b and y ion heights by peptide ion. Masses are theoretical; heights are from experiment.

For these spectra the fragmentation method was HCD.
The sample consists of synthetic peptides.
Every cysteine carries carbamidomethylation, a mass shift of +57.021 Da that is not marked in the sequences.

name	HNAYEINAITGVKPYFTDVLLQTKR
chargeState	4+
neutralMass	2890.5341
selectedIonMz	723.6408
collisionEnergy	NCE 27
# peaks
175.12|20 <y1>
252.11|54 <b2>
266.66|5 <y4++>
303.21|5 <y2>
308.13|3 <b5++>
323.15|16 <b3>
323.21|19 <y5++>
364.67|13 <b6++>
379.75|26 <y6++>
404.26|23 <y3>
421.69|32 <b7++>
429.28|23 <y7++>
457.21|83 <b8++>
486.21|7 <b4>
486.80|9 <y8++>
513.75|17 <b9++>
532.32|55 <y4>
537.32|11 <y9++>
564.28|29 <b10++>
589.01|9 <y15+++>
615.25|40 <b5>
622.69|30 <y16+++>
645.40|77 <y5>
660.38|19 <y17+++>
684.06|10 <y18+++>
692.39|8 <y11++>
722.08|8 <y19+++>
728.34|35 <b6>
740.91|51 <y12++>
758.49|51 <y6>
759.77|6 <y20+++>
802.78|9 <y21+++>
804.96|22 <y13++>
836.43|8 <b15++>
842.38|21 <b7>
854.49|6 <y14++>
857.14|10 <y22+++>
880.82|18 <y23+++>
883.00|46 <y15++>
913.42|67 <b8>
918.83|15 <y24+++>
933.53|100 <y16++>
960.49|5 <b17++>
972.58|11 <y8>
990.07|26 <y17++>
1018.00|48 <b18++>
1025.59|13 <y18++>
1026.50|17 <b9>
1067.53|14 <b19++>
1073.63|7 <y9>
1082.61|15 <y19++>
1127.55|6 <b10>
1203.67|10 <y21++>
1283.64|11 <b12>
1480.82|12 <y12>

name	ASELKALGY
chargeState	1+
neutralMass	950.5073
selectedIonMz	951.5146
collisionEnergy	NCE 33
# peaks
159.08|9 <b2>
239.10|3 <y2>
288.12|61 <b3>
401.20|43 <b4>
423.22|2 <y4>
529.30|16 <b5>
551.32|24 <y5>
600.34|100 <b6>
664.40|6 <y6>
713.42|43 <b7>
770.44|10 <b8>

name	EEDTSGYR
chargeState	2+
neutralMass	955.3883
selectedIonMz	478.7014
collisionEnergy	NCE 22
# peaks
175.12|16 <y1>
259.09|9 <b2>
292.15|3 <y5++>
338.18|8 <y2>
349.66|7 <y6++>
395.20|58 <y3>
482.24|100 <y4>
583.28|25 <y5>
698.31|51 <y6>

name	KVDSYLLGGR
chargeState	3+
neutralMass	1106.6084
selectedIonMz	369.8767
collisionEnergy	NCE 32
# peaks
145.08|1 <y3++>
175.12|29 <y1>
201.63|3 <y4++>
228.17|1 <b2>
232.14|5 <y2>
289.16|100 <y3>
343.20|8 <b3>
402.25|98 <y4>
430.23|9 <b4>
515.33|12 <y5>
593.29|25 <b5>
678.39|8 <y6>
706.38|9 <b6>

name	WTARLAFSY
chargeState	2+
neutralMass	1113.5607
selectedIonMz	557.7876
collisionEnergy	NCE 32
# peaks
182.08|100 <y1>
269.11|85 <y2>
288.13|8 <b2>
314.68|1 <b5++>
350.20|5 <b6++>
416.18|3 <y3>
423.73|2 <b7++>
467.25|1 <b8++>
515.27|10 <b4>
628.36|9 <b5>
699.39|51 <b6>
756.40|7 <y6>
827.44|66 <y7>
846.46|76 <b7>
928.49|75 <y8>
933.49|38 <b8>

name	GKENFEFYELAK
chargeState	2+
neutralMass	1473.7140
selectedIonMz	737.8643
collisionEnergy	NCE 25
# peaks
147.11|33 <y1>
186.12|95 <b2>
218.15|42 <y2>
315.17|39 <b3>
331.23|29 <y3>
429.21|14 <b4>
460.28|21 <y4>
508.23|1 <b8++>
572.75|6 <b9++>
576.28|21 <b5>
623.34|28 <y5>
629.29|6 <b10++>
645.31|3 <y10++>
664.81|3 <b11++>
705.32|15 <b6>
709.35|22 <y11++>
770.41|46 <y6>
852.39|11 <b7>
899.45|62 <y7>
1015.45|10 <b8>
1046.52|44 <y8>
1144.49|26 <b9>
1160.56|68 <y9>
1257.58|20 <b10>
1289.60|100 <y10>
1328.62|25 <b11>

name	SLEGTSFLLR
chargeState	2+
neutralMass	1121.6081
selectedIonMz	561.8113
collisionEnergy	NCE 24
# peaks
175.12|8 <y1>
201.12|69 <b2>
288.20|10 <y2>
318.20|1 <y5++>
330.17|16 <b3>
368.72|1 <y6++>
387.19|3 <b4>
401.29|13 <y3>
461.75|7 <y8++>
488.24|2 <b5>
518.30|4 <y9++>
548.36|12 <y4>
575.27|1 <b6>
635.39|23 <y5>
722.34|1 <b7>
736.44|12 <y6>
793.46|69 <y7>
835.42|1 <b8>
922.50|100 <y8>
948.50|1 <b9>

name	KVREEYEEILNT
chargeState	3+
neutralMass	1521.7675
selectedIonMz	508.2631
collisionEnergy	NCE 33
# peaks
120.07|99 <y1>
234.11|13 <y2>
403.21|5 <b6++>
467.74|18 <b7++>
532.26|100 <b8++>
588.80|64 <b9++>
642.36|5 <b5>
645.34|7 <b10++>
702.36|4 <b11++>
805.42|3 <b6>
934.46|8 <b7>
1063.51|26 <b8>
1176.59|14 <b9>